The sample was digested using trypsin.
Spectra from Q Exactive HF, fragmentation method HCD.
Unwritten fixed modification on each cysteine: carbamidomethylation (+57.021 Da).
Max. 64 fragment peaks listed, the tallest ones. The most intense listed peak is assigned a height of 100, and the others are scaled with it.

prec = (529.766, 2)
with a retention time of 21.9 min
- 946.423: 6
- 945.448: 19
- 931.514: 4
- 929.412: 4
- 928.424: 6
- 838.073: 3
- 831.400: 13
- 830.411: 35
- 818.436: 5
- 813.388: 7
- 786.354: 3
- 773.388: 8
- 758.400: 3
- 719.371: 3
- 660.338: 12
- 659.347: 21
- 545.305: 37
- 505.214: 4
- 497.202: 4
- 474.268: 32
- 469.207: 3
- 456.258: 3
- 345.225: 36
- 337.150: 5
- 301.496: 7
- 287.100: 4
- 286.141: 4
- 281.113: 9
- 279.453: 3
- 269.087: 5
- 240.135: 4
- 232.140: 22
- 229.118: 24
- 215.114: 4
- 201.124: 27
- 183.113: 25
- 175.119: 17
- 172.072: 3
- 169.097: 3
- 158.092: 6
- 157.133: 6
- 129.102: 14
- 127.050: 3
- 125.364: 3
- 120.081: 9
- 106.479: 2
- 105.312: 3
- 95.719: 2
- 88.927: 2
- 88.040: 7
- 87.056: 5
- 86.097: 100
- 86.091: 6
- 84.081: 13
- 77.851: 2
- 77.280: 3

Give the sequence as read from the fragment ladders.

Precursor at m/z 529.766 and 2+, hence neutral mass 1057.517 Da.

From a start of water plus a proton (19.018), the y ions read from the C-terminal end:
y1 175.119: +156.101 = R
y2 232.140: +57.021 = G
y3 345.225: +113.085 = L/I
y4 474.268: +129.043 = E
y5 545.305: +71.037 = A
y6 659.347: +114.042 = N
y7 773.388: +114.041 = N
y8 830.411: +57.023 = G
y9 945.448: +115.037 = D
Subtracting the last y ion from MH+: 113.08 = L/I

b series, N-terminal residue first, counted from a proton (1.007):
b2 229.118: +228.111 = a gap that fits D + L/I, or E + V, or M + P (order open)
b3 286.141: +57.023 = G

It matches LDGNNAELGR, which is 1057.515 Da by calculation. The ladders do not distinguish L from I.

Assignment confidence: 99%
Ion assignments: 86.10: Imm-L/I | 545.31: y(5) | 345.23: y(3) | 830.41: y(8) | 474.27: y(4) | 201.12: a(2) | 229.12: b(2) | 232.14: y(2) | 659.35: y(6) | 945.45: y(9) | 175.12: y(1) | 773.39: y(7) | 813.39: y(8)-NH3 | 88.04: Imm-D | 158.09: y(1)-NH3 | 87.06: Imm-N | 215.11: y(2)-NH3 | 286.14: b(3) | 287.10: internal DGN | 497.20: b(5)-NH3 | 172.07: internal GN | 456.26: y(4)-H2O